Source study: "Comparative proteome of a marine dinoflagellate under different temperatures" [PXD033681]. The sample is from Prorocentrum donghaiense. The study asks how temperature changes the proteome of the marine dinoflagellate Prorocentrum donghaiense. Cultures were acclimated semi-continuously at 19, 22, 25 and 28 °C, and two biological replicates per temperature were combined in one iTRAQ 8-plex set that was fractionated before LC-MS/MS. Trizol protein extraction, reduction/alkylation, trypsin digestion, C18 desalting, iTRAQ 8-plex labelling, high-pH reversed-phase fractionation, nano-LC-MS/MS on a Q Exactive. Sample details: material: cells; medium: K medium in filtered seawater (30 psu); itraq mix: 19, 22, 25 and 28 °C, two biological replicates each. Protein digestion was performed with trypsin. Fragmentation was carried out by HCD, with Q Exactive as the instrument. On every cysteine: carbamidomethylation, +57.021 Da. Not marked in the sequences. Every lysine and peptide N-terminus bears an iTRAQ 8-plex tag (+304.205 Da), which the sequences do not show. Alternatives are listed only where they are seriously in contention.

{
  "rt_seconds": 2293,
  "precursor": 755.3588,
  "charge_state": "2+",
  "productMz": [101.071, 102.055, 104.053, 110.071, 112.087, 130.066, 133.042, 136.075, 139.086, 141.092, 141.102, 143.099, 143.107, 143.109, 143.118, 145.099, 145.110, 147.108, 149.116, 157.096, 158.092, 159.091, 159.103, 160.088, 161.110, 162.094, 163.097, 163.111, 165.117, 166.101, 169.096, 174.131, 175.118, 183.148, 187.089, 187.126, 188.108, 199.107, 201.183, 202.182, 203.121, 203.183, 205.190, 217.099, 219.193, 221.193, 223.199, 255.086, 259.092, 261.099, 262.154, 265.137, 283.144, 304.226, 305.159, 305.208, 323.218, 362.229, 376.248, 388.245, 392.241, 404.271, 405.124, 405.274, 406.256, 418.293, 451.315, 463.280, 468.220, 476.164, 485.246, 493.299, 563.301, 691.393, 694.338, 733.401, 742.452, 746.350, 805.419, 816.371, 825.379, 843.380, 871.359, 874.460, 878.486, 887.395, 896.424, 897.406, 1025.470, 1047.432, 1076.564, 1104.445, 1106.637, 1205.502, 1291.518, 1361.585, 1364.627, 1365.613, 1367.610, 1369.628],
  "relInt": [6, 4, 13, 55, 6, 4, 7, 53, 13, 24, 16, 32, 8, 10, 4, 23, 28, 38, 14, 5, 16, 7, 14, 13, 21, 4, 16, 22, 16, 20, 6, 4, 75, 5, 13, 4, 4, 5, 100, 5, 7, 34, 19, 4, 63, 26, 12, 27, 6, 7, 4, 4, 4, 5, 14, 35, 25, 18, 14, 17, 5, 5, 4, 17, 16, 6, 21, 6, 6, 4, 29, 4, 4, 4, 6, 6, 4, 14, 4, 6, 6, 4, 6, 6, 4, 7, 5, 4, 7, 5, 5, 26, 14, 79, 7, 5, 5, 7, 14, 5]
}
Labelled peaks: y1 at 175.12, imm. Y at 136.08, intact tag at 305.21, y3 at 485.25, y9 at 1104.45, b1 at 406.26, y1-NH3 at 158.09, parent-H2O++ at 746.35, y2-NH3 at 305.16, imm. M at 104.05, b7 at 1025.47, y7 at 887.40, imm. C(cam) at 133.04, y3-NH3 at 468.22, b5 at 825.38, b2 at 463.28, y6 at 816.37, imm. R-NH3 at 112.09, b4 at 694.34, y8 at 1047.43, b6 at 896.42, imm. E at 102.06
Candidate: TGCAMAEYFR
Est. probability: 0.99
Could also be: -
Modifications: only the fixed ones
Elemental formula: C58[13C]7H100N17[15N]O19S2
Calculated mass: 1508.7059 Da
Share of listed intensity explained: 25%
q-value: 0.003
Neutral mass: 1508.703 Da
Order not shown by the fragments: Y8-F9